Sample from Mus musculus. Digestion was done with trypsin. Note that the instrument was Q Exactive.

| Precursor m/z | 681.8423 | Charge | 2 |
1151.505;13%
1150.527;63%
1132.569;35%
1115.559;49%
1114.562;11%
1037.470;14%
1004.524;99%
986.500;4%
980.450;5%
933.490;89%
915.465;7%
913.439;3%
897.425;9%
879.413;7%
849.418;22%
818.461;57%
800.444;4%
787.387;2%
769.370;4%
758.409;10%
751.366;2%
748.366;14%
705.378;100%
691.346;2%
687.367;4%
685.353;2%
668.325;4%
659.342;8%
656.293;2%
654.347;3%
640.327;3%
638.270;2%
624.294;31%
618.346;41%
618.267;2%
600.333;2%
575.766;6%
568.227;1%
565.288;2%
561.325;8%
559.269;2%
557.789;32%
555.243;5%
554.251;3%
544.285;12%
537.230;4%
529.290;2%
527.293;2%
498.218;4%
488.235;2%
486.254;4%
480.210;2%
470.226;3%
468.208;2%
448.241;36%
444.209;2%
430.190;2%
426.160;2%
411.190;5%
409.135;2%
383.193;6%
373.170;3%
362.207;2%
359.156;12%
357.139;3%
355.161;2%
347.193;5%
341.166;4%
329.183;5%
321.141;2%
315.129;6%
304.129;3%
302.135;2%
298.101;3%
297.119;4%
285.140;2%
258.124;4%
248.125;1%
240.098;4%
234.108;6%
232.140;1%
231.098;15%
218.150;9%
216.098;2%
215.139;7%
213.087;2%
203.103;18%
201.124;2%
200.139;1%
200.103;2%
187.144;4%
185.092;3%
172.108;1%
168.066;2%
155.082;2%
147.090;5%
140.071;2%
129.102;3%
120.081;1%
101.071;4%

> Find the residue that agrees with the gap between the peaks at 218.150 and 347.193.
The peaks are 129.043 apart, matching glutamate (E) with residue mass 129.043.

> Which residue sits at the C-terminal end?
K, that is, lysine.

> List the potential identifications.
TEQADLSGITEAK, probability 0.99

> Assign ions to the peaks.
y2	218.150
y3	347.193
y4	448.241
y5	561.325
y6	618.346
y7	705.378
y8	818.461
y9	933.490
y10	1004.524
b2	231.098
b3	359.156
b4	430.190
y1-H2O	129.102
y2-H2O	200.139
y2-NH3	201.124
y3-H2O	329.183
y6-H2O	600.333
y7-H2O	687.367
y8-H2O	800.444
y11-NH3	1115.559
y11-H2O(2+)	557.789
b2-H2O	213.087
b9-H2O	897.425
a2	203.103
QA-CO internal	172.108
IT-CO internal	187.144
QA internal	200.103
IT internal	215.139
TEA internal	302.135
QAD internal	315.129
DLSG internal	373.170
imm(Q)	101.071

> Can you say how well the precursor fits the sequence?
Expected m/z 681.8410; deviation +1.9 ppm.

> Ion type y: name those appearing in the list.
y2, y3, y4, y5, y6, y7, y8, y9 and y10.

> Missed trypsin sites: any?
Zero missed sites.